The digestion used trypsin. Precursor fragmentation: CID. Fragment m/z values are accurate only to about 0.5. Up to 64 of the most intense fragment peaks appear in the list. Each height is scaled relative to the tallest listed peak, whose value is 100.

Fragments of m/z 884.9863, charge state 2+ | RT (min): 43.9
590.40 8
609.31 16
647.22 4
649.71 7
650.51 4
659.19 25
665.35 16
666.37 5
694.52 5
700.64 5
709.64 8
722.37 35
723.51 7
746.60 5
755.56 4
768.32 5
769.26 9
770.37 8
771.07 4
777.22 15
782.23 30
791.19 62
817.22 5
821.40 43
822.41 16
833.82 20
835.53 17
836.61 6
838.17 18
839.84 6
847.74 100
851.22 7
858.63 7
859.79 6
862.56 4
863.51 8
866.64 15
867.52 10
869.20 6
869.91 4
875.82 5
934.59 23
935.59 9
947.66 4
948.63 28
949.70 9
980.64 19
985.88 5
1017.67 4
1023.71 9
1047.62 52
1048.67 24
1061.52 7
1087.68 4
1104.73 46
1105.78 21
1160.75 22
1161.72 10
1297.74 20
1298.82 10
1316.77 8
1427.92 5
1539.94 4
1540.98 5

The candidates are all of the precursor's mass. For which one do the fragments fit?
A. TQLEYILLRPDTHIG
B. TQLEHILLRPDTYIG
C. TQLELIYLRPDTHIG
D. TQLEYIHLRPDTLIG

Answer: B
The b and y ions that match come to 7 for A, 19 for B, 7 for C and 7 for D.

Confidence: 99%
What each peak is: 665.35 is y6+, 821.40 is y7+, 934.59 is y8+, 1047.62 is y9+, 1160.75 is y10+, 1297.74 is y11+, 1539.94 is y13+, 609.31 is b5+, 722.37 is b6+, 835.53 is b7+, 948.63 is b8+, 1104.73 is b9+, 1316.77 is b11+, 709.64 is b12++, 791.19 is b13++, 847.74 is b14++, 1087.68 is b9-NH3+, 694.52 is a6+, 666.37 is y6+ M+1, 723.51 is b6+ M+1, 822.41 is y7+ M+1, 836.61 is b7+ M+1, 935.59 is y8+ M+1, 949.70 is b8+ M+1, 1048.67 is y9+ M+1, 1105.78 is b9+ M+1, 1161.72 is y10+ M+1, 1298.82 is y11+ M+1, 1540.98 is y13+ M+1